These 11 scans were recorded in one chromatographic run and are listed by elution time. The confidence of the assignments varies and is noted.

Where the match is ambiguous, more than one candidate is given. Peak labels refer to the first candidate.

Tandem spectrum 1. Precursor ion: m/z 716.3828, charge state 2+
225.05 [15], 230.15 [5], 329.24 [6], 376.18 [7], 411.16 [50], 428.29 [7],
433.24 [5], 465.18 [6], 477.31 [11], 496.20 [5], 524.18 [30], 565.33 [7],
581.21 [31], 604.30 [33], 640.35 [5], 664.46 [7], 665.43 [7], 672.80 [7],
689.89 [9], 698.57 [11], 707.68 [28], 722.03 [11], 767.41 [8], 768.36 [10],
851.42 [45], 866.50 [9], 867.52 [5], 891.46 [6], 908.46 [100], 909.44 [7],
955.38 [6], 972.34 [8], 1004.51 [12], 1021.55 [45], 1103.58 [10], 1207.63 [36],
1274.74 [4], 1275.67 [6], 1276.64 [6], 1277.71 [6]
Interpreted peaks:
376.18 → y1 +K[+229.1629]
477.31 → y2 +T
640.35 → y3 +Y
851.42 → y5 +PN
908.46 → y6 +G
1021.55 → y7 +L
1207.63 → y8 +W
604.30 → y8²⁺
672.80 → y9²⁺ +H
225.05 → b2 +SH
411.16 → b3 +W
524.18 → b4 +L
581.21 → b5 +G
955.38 → b8 +PNY
891.46 → y6-NH3
1004.51 → y7-NH3
496.20 → a4
707.68 → precursor-H2O²⁺
909.44 → y6+i
ID: SHWLGPNYTK[+229.1629]
P(correct): 0.99
Modified residues: a TMT 6/10/11-plex tag on K10
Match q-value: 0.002
Stretches of unproven order: P6-N7

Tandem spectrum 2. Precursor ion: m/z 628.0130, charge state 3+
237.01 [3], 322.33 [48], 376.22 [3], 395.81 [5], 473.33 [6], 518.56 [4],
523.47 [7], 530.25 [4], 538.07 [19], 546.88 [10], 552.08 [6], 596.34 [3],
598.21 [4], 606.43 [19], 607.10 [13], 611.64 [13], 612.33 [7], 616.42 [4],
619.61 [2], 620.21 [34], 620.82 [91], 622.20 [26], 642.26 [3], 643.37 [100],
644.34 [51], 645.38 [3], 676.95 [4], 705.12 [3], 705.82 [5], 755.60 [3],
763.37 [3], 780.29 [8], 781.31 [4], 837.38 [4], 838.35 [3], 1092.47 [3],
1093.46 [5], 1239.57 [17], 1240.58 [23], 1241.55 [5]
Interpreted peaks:
376.22 → y1 +K[+229.1629]
473.33 → y2 +P
530.25 → y3 +G
643.37 → y4 +P[+15.9949]
322.33 → y4²⁺
395.81 → y5²⁺ +F
523.47 → y8²⁺ +PTG
780.29 → b6
837.38 → b7 +G
1092.47 → b10 +PTG
546.88 → b10²⁺
1239.57 → b11 +F
620.21 → b11²⁺
676.95 → b12²⁺ +P[+15.9949]
763.37 → b6-NH3
607.10 → y10-H2O²⁺ or y10-NH3²⁺
611.64 → b11-H2O²⁺ or b11-NH3²⁺
622.20 → precursor-H2O³⁺
644.34 → y4+i
781.31 → b6+i
ID: [+229.1629]-GPNGPQGPTGFP[+15.9949]GPK[+229.1629]
P(correct): 0.90
Modified residues: a TMT 6/10/11-plex tag on the N-terminus, oxidation on P12 and a TMT 6/10/11-plex tag on K15
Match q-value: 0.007
Stretches of unproven order: G1-Q6, P8-G10

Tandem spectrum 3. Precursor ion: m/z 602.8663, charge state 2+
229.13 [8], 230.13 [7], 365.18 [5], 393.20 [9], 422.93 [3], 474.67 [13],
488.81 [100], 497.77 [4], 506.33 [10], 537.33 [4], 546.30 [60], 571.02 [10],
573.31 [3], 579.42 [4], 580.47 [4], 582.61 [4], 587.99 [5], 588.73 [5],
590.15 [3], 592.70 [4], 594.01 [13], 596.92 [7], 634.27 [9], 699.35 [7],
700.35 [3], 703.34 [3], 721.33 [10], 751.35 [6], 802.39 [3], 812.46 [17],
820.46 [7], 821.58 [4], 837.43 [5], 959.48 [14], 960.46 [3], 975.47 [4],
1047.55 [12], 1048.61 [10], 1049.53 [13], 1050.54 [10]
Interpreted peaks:
229.13 → y2 +PL
699.35 → y6
812.46 → y7 +L
393.20 → b1 +[+229.1629]-Y
506.33 → b2 +L
634.27 → b3 +Q
721.33 → b4 +S
820.46 → b5 +V
488.81 → b6²⁺ +R
537.33 → b7²⁺ +P
703.34 → b4-H2O
802.39 → b5-H2O
959.48 → b6-NH3
365.18 → a1
594.01 → precursor-H2O²⁺
700.35 → y6+i
821.58 → b5+i
960.46 → b6-NH3+i
ID: [+229.1629]-YLQSVRPL
P(correct): 0.99
Modified residues: a TMT 6/10/11-plex tag on the N-terminus
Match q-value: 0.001
Stretches of unproven order: none

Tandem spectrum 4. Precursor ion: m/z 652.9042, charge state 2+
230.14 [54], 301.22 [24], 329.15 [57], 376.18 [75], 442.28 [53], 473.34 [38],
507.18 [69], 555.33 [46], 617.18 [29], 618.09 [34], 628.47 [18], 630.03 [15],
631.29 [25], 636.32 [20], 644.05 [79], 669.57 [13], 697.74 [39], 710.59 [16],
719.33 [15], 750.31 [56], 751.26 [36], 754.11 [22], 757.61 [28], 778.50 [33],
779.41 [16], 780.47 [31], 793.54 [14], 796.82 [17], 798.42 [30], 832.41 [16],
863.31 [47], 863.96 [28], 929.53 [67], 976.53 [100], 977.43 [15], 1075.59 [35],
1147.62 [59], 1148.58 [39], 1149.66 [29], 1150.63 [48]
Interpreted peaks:
376.18 → y1 +K[+229.1629]
507.18 → y2 +M
636.32 → y3 +E
750.31 → y4 +N
863.31 → y5 +L
976.53 → y6 +L
329.15 → b1 +[+229.1629]-V
442.28 → b2 +L
555.33 → b3 +L
669.57 → b4 +N
798.42 → b5 +E
929.53 → b6 +M
301.22 → a1
644.05 → precursor-H2O²⁺
977.43 → y6+i
ID: [+229.1629]-VLLNEMK[+229.1629]
P(correct): 0.99
Modified residues: a TMT 6/10/11-plex tag on the N-terminus and a TMT 6/10/11-plex tag on K7
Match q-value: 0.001
Stretches of unproven order: none

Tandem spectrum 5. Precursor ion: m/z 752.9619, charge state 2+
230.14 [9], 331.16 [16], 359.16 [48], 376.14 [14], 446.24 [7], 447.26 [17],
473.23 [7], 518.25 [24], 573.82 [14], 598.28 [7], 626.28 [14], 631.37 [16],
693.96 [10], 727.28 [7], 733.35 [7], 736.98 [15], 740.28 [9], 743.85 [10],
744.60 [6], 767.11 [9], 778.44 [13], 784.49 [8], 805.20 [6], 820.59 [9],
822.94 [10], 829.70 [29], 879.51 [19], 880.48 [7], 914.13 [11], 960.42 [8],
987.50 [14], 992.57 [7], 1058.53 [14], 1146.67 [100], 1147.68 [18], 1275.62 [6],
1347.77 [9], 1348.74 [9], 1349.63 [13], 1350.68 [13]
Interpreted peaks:
376.14 → y1 +K[+229.1629]
447.26 → y2 +A
518.25 → y3 +A
631.37 → y4 +I
778.44 → y5 +F
879.51 → y6 +T
992.57 → y7 +I
1146.67 → y9 +PG
573.82 → y9²⁺
359.16 → b1 +[+229.1629]-Q[+0.9840]
626.28 → b4 +PGI
727.28 → b5 +T
987.50 → b7 +FI
1058.53 → b8 +A
331.16 → a1
598.28 → a4
743.85 → precursor-H2O²⁺
744.60 → precursor-NH3²⁺
880.48 → y6+i
1147.68 → y9+i
ID: [+229.1629]-Q[+0.9840]PGITFIAAK[+229.1629]
P(correct): 0.99
Modified residues: a TMT 6/10/11-plex tag on the N-terminus, deamidation on Q1 and a TMT 6/10/11-plex tag on K10
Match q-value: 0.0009
Stretches of unproven order: P2-G3

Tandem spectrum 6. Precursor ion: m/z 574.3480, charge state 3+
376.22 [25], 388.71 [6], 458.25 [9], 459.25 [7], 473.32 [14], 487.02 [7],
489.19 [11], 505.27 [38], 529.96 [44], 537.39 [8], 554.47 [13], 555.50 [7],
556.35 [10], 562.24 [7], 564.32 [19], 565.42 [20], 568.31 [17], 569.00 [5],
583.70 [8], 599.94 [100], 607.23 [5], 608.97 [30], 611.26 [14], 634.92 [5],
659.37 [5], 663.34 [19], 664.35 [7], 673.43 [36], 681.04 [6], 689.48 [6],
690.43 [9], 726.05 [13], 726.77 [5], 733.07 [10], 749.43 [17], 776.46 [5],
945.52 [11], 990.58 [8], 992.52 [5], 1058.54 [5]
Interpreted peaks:
376.22 → y1 +K[+229.1629]
505.27 → y2 +E
663.34 → y4 +SA
776.46 → y5 +I
388.71 → y5²⁺
487.02 → y7²⁺ +PV
749.43 → b5
945.52 → b7 +PV
473.32 → b7²⁺
1058.54 → b8 +I
529.96 → b8²⁺
608.97 → b10²⁺ +SA
673.43 → b11²⁺ +E
681.04 → y11-H2O²⁺
564.32 → b9-H2O²⁺
599.94 → b10-H2O²⁺
568.31 → precursor-H2O³⁺
ID: [+229.1629]-LATYAPVISAEK[+229.1629]
P(correct): 0.99
Modified residues: a TMT 6/10/11-plex tag on the N-terminus and a TMT 6/10/11-plex tag on K12
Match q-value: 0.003
Stretches of unproven order: L1-A5, P6-V7, S9-A10

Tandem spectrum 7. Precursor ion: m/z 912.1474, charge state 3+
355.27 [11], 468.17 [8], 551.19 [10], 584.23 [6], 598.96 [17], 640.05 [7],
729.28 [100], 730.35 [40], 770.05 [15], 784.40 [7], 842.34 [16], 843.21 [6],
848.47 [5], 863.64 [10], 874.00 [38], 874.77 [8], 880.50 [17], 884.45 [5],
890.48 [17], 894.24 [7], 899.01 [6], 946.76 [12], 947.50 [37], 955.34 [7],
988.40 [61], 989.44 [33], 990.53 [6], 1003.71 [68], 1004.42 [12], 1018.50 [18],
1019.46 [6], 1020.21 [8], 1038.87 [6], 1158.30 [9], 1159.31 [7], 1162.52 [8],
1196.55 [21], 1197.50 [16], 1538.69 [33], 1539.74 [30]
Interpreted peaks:
729.28 → y7
842.34 → y8 +I
955.34 → y9 +I
1196.55 → y12 +P[+15.9949]GA
598.96 → y12²⁺
874.00 → y18²⁺
947.50 → y19²⁺ +F
784.40 → b6
988.40 → b8 +GF
551.19 → b9²⁺ +P[+15.9949]
1538.69 → b14
770.05 → b14²⁺
890.48 → b17²⁺ +P[+15.9949]GA
946.76 → b18²⁺ +I
1003.71 → b19²⁺ +I
468.17 → b3-NH3
730.35 → y7+i
843.21 → y8+i
989.44 → b8+i
1197.50 → y12+i
1539.74 → b14+i
ID: [+229.1629]-GPTGIEGFP[+15.9949]GPP[+15.9949]GLP[+15.9949]GAIIPGQTGNR
P(correct): 0.35
Other candidates: something unlisted (0.65)

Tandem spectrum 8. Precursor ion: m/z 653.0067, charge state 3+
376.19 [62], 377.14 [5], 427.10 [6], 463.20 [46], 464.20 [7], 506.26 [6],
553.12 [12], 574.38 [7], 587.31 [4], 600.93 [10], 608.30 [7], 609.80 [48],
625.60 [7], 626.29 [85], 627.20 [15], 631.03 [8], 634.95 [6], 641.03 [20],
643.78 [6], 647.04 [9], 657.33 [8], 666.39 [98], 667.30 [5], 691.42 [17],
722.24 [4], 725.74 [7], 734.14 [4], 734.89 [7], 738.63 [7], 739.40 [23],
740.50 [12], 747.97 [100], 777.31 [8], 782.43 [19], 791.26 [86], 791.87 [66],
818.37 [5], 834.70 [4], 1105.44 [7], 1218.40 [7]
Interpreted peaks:
376.19 → y1 +K[+229.1629]
463.20 → y2 +S
626.29 → y3 +Y
739.40 → y4 +L
1105.44 → b10
553.12 → b10²⁺
1218.40 → b11 +I
609.80 → b11²⁺
666.39 → b12²⁺ +L
747.97 → b13²⁺ +Y
791.26 → b14²⁺ +S
608.30 → y3-H2O
574.38 → y8-H2O²⁺
600.93 → b11-H2O²⁺
657.33 → b12-H2O²⁺
782.43 → b14-H2O²⁺
647.04 → precursor-H2O³⁺
377.14 → y1+i
464.20 → y2+i
627.20 → y3+i
740.50 → y4+i
ID: AHMGM[+15.9949]FTELAILYSK[+229.1629]
P(correct): 0.45
Other candidates: AHM[+15.9949]GMFTELAILYSK[+229.1629] (0.45)
These differ only in where the modification sits.

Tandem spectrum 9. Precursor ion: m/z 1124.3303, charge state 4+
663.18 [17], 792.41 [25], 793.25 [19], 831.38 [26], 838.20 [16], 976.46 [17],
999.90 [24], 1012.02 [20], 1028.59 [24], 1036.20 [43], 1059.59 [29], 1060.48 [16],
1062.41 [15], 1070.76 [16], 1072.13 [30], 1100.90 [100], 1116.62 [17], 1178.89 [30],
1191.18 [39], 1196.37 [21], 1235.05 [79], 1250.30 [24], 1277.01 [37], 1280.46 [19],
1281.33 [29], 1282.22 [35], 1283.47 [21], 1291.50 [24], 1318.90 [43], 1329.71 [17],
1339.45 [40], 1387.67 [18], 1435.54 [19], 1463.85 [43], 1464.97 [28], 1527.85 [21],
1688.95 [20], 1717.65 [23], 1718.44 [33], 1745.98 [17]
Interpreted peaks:
663.18 → y6
792.41 → y7 +E
1059.59 → y10 +PGI
1116.62 → y11 +G
1329.71 → y35³⁺
831.38 → b6
1036.20 → b15²⁺
1100.90 → b16²⁺ +E
1463.85 → b24²⁺
1527.85 → b25²⁺ +Q
1717.65 → y30-H2O²⁺ or b28²⁺
1060.48 → y10+i
ID: [+229.1629]-YGGQPVPNFPSK[+229.1629]LQVEPAVDTSGVQC[+57.0215]YGPGIEGQGVFR as its M+1 isotope
P(correct): 0.90
Modified residues: a TMT 6/10/11-plex tag on the N-terminus, a TMT 6/10/11-plex tag on K12 and carbamidomethylation on C26
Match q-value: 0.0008
Stretches of unproven order: Y1-G3, Q4-V6, P7-V15, P17-V24, C26-Y27, P29-I31, G33-R38

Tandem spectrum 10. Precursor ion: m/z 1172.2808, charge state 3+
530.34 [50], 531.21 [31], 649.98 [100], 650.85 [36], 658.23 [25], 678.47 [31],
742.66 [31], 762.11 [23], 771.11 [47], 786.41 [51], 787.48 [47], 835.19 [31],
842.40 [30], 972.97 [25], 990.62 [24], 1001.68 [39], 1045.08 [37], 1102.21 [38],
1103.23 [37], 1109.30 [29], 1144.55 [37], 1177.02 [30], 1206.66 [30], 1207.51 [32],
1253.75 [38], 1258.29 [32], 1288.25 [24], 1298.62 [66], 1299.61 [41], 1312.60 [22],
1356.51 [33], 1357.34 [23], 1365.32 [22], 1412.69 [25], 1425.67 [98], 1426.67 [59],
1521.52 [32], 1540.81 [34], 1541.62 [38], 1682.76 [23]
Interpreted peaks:
530.34 → y3 +GPK[+229.1629]
658.23 → y4 +Q
786.41 → y6 +GA
990.62 → y8 +GF
1144.55 → y10 +PG
1298.62 → y12 +PG
649.98 → y12²⁺
678.47 → y13²⁺ +G
1412.69 → y14 +G
742.66 → y15²⁺ +A
1540.81 → y16 +G
771.11 → y16²⁺
835.19 → y17²⁺ +Q
972.97 → y19²⁺ +LY
1001.68 → y20²⁺ +G
1045.08 → y21²⁺ +S
1206.66 → y24²⁺ +PII
1312.60 → b9
1425.67 → b10 +I
1682.76 → b13 +SGL
1253.75 → b23-H2O²⁺
1177.02 → b21-H2O²⁺ or b21-NH3²⁺
1521.52 → b29²⁺ or y29²⁺
1299.61 → y12+i
1426.67 → b10+i
1541.62 → y16+i
ID: [+229.1629]-ELEQVC[+57.0215]NPIISGLYQGAGGPGPGGFGAQGPK[+229.1629] as its M+1 isotope
P(correct): 0.85
Other candidates: something unlisted (0.15)
Modified residues: a TMT 6/10/11-plex tag on the N-terminus, carbamidomethylation on C6 and a TMT 6/10/11-plex tag on K31
Stretches of unproven order: E1-N7, P8-I9, P20-G21, P22-G23, G24-F25, G26-A27, G29-K31

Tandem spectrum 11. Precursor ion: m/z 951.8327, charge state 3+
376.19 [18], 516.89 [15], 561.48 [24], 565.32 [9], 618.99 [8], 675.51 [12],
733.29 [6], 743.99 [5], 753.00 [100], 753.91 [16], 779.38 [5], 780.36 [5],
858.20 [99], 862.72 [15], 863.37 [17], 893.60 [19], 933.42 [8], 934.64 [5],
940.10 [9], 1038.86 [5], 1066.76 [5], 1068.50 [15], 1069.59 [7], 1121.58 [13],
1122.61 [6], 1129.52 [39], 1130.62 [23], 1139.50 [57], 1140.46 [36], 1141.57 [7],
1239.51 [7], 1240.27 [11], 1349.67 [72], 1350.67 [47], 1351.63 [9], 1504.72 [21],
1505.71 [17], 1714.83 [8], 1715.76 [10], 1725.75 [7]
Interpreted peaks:
376.19 → y1 +K[+229.1629]
733.29 → y4 +DEI
933.42 → y6 +AE
516.89 → y7²⁺ +V
1129.52 → y8 +P
565.32 → y8²⁺
1504.72 → y11 +PM[+15.9949]M
753.00 → y11²⁺
1714.83 → y13 +PL
858.20 → y13²⁺
893.60 → y14²⁺ +A
779.38 → b4
1068.50 → b7 +STT
1139.50 → b8 +A
618.99 → b9²⁺ +P
1349.67 → b10 +L
675.51 → b10²⁺
863.37 → b13²⁺ +PM[+15.9949]M
1239.51 → b20²⁺
743.99 → y11-H2O²⁺
1121.58 → b8-H2O
1069.59 → b7+i
1122.61 → b8-H2O+i
1130.62 → y8+i
1140.46 → b8+i
1350.67 → b10+i
1505.71 → y11+i
1715.76 → y13+i
ID: [+229.1629]-SYWLSTTAPLPM[+15.9949]MPVAEDEIK[+229.1629]
P(correct): 0.40
Other candidates: [+229.1629]-SYWLSTTAPLPMM[+15.9949]PVAEDEIK[+229.1629] (0.35); [+229.1629]-SYWLSTTAPLP[+15.9949]MMPVAEDEIK[+229.1629] (0.25)
These differ only in where the modification sits.

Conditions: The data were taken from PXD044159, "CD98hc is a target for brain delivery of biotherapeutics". The sample was taken from Homo sapiens. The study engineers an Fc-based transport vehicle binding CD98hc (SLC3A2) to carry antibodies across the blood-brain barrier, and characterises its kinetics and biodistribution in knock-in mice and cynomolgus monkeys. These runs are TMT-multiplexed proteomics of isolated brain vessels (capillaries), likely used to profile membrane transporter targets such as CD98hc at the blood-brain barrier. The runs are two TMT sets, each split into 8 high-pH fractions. Digested with trypsin. Instrument and fragmentation method: Orbitrap Fusion, CID. Fragment masses are of low resolution, good to about 0.5 m/z.